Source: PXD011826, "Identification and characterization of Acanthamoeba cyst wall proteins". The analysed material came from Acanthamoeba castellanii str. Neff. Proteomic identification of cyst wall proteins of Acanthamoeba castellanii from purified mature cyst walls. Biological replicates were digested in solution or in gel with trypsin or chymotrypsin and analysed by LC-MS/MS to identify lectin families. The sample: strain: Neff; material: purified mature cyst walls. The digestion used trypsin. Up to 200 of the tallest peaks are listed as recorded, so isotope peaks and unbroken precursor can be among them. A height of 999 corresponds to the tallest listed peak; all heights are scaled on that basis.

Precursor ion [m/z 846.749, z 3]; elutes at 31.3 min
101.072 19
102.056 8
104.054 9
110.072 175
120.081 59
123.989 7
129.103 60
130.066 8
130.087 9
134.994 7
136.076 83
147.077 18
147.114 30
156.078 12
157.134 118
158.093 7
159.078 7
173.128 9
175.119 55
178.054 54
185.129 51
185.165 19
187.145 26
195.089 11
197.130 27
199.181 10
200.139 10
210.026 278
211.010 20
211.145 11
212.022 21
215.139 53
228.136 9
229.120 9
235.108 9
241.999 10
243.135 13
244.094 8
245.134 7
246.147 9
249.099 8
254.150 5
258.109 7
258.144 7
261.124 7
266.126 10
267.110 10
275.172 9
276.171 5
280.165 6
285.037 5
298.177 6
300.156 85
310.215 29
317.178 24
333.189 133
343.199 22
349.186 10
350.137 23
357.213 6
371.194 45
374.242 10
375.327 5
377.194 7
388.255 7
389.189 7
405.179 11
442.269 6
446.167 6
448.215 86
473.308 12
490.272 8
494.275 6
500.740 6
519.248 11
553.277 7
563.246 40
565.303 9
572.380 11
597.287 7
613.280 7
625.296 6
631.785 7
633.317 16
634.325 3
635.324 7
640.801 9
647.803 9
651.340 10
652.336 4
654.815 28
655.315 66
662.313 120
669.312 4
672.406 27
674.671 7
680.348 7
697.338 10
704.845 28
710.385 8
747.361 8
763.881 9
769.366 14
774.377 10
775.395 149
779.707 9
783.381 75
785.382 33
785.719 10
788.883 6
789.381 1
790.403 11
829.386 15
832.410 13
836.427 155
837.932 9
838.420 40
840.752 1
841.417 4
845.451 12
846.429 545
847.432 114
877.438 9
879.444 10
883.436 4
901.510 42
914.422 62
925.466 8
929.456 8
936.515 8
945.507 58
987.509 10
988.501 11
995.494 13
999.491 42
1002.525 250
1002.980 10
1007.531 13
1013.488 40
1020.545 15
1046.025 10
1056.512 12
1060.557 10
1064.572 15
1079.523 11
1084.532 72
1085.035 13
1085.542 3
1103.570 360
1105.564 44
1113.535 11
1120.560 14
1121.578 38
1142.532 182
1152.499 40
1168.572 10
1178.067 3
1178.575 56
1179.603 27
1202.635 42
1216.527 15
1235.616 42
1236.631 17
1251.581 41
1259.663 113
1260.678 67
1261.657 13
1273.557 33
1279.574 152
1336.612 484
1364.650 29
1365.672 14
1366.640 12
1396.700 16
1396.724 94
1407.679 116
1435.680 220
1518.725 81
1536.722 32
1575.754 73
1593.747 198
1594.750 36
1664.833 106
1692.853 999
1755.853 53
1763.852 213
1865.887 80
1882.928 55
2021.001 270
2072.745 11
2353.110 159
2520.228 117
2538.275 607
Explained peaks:
ion	m/z
immonium Q	101.07
immonium E	102.06
immonium M	104.05
immonium H	110.07
immonium F	120.08
a2	157.13
y1-NH3	158.09
TG internal	159.08
y1	175.12
b2	185.13
HG internal	195.09
GVA internal	228.14
ID internal	229.12
EH-H2O internal	249.10
GVT internal	258.14
HQ internal	266.13
EH internal	267.11
b3	300.16
y3	333.19
a4	343.20
VTGV internal	357.21
b4	371.19
y4	448.22
y5	563.25
b11-NH3++	631.79
b6	655.32
y6	662.31
y7	775.40
b7	783.38
y22+++	785.38
y22+++ M+1	785.72
precursor-H2O+++	840.75
b8	914.42
y9	945.51
b19++	988.50
y10	1002.53
b9	1013.49
b20++	1046.03
y20++	1084.53
y20++ M+1	1085.04
y20++ M+2	1085.54
y11	1103.57
b10	1142.53
y22-H2O++	1168.57
y12	1202.64
y13	1259.66
b12	1336.61
y14	1396.72
a13	1407.68
b13	1435.68
b14-H2O	1518.73
b14	1536.72
b15-H2O	1575.75
b15	1593.75
b15 M+1	1594.75
y17	1755.85
b17	1763.85
y19	2021.00
Rank 1: AIDAFHQMVEHGVTGVAIVDDTGR - 99%
Modifications: none; Elemental formula: C109H172N32O36S; Intensity explained: 46%; Bond coverage: 20 of 23; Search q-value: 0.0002; Source protein: CBS domain containing protein (ACA1_382260, L8GVX6); Position in protein: 253-276; Neutral mass: 2537.225 Da